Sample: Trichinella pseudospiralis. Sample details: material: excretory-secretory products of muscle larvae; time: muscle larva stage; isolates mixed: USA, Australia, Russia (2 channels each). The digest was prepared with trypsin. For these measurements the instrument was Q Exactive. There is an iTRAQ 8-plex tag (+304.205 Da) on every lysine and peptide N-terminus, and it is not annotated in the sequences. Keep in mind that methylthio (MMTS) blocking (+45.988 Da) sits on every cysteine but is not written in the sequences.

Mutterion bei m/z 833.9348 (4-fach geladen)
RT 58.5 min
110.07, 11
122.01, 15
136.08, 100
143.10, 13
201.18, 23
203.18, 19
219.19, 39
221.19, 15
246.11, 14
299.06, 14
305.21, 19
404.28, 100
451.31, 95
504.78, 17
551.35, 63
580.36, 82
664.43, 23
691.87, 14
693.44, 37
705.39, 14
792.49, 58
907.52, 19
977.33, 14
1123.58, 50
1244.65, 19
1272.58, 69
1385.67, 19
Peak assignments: y1 = 451.31, y2 = 580.36, y3 = 693.44, y8 = 1244.65, b1 = 404.28, b2 = 551.35, b3 = 664.43, b4 = 792.49, b5 = 907.52, b7 = 1123.58, b8 = 1272.58, b9 = 1385.67, Imm-Y = 136.08
Interpretation: VFLQDTDCLVSSAVLFSYSDVLEK (confidence 0.99)
Mods: only the fixed ones; Calculated mass: 3331.7181 Da; Mass error: -2.4 ppm; Explained intensity: 75%; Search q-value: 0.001